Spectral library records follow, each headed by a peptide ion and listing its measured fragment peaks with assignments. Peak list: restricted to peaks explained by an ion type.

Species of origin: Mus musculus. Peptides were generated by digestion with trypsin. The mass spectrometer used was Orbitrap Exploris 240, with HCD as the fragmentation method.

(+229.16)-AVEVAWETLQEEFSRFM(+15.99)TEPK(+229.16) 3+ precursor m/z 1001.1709
120.079 3339 (imm. F)
159.089 1461 (imm. W)
230.166 9948 (tag ion)
273.208 2313 (a1)
301.202 3764 (b1)
372.275 1280 (a2)
376.270 5582 (y1)
400.270 3877 (b2)
473.320 9156 (y2)
529.310 9085 (b3)
600.381 1895 (a4)
602.361 2482 (y3)
628.375 6573 (b4)
662.355 1469 (y9-CH4SO++)
694.353 1612 (y9++)
699.411 9999 (b5)
703.402 1278 (y4)
786.447 1434 (y5-CH4SO)
857.491 1095 (a6)
885.487 2191 (b6)
979.835 7889 (parent-CH4SO+++)
1014.525 3027 (b7)
P(correct): 99%

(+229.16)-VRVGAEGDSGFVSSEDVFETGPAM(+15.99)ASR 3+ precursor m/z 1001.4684
120.079 4650 (imm. F)
175.116 1183 (y1)
230.166 1706 (tag ion)
262.147 611 (y2)
332.104 834 (SED internal)
333.183 599 (y3)
419.134 838 (SSED internal)
421.251 694 (b6++)
449.763 566 (b7++)
507.275 9999 (b8++)
550.791 834 (b9++)
579.298 1936 (b10++)
584.306 1356 (y6-CH4SO)
624.393 633 (b4-NH3)
641.327 2793 (y7-CH4SO)
652.833 3430 (b11++)
653.335 4638 (b11++ M+1)
702.365 1841 (b12++)
702.868 2337 (b12++ M+1)
705.323 1005 (y7)
742.372 3589 (y8-CH4SO)
745.883 832 (b13++)
746.382 944 (b13++ M+1)
806.367 1500 (y8)
841.496 759 (b6)
871.413 2232 (y9-CH4SO)
898.518 576 (b7)
902.920 773 (b16-NH3++)
911.430 3291 (b16++)
911.930 4936 (b16++ M+1)
935.409 627 (y9)
1013.540 3283 (b8)
1018.478 4213 (y10-CH4SO)
1082.475 809 (y10)
1117.547 1311 (y11-CH4SO)
1118.547 1792 (y11-CH4SO M+1)
1129.598 590 (a10)
1157.591 838 (b10)
1232.573 1373 (y12-CH4SO)
1276.667 897 (a11)
1277.667 1322 (a11 M+1)
1304.662 948 (b11)
1448.645 676 (y14-CH4SO)
1535.679 1128 (y15-CH4SO)
1536.675 1507 (y15-CH4SO M+1)
P(correct): 99%

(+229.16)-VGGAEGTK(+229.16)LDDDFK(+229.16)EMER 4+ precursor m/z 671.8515
120.079 9999 (imm. F)
158.090 1130 (y1-NH3)
175.116 4751 (y1)
230.166 8843 (tag ion)
301.240 1248 (a1)
329.234 999 (b1)
435.196 838 (y3)
514.309 1408 (b4)
534.781 8138 (y6++)
579.838 945 (b8++)
592.294 2340 (y7++)
643.352 1615 (b5)
649.806 1833 (y8++)
693.892 1191 (b10++)
694.395 1321 (b10++ M+1)
750.734 1443 (b15+++)
786.053 973 (y17+++)
786.387 1907 (y17+++ M+1)
808.917 2855 (b12++)
P(correct): 99%